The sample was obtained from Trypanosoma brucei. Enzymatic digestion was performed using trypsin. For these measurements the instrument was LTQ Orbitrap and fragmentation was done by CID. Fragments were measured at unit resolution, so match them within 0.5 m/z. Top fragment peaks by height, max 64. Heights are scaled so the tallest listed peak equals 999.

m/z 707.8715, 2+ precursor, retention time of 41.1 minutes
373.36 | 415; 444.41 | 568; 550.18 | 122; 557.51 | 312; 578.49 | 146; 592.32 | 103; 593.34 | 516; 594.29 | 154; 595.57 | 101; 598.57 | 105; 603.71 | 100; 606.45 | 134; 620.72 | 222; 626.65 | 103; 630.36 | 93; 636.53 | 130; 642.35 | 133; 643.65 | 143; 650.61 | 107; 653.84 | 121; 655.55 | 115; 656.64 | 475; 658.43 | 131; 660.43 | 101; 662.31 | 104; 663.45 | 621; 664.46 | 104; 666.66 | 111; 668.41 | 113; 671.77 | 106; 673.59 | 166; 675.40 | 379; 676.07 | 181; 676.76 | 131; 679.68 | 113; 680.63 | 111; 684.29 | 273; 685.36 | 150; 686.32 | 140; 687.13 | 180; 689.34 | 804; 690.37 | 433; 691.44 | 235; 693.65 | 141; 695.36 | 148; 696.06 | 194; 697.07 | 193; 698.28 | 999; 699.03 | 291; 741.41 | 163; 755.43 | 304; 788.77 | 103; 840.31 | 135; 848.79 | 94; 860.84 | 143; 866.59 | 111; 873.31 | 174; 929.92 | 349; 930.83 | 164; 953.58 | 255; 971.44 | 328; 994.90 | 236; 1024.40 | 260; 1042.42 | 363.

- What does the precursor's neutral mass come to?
  First m/z − 1.00728, then × 2: 1413.728 Da.

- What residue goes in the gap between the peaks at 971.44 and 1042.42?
  The gap comes to 70.98. The residue that fits is alanine (A), residue mass 71.04.

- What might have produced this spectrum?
  * SGDGPM[+15.9949]VVVLAPTR: confident

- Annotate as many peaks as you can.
  444.41 = y4 | 656.64 = y6 | 373.36 = y3 | 1042.42 = b11 | 971.44 = b10 | 557.51 = y5 | 755.43 = y7 | 699.03 = p-H2O^2+ | 953.58 = b10-H2O | 741.41 = b8-H2O | 578.49 = y11^2+ | 642.35 = b7-H2O | 550.18 = y10^2+ | 660.43 = b7

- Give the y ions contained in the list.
  y3, y4, y5, y6, y7, y10 and y11.

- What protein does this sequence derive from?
  Putative DEAD-box RNA helicase HEL64 (HEL64, Q26696), residues 172 to 185.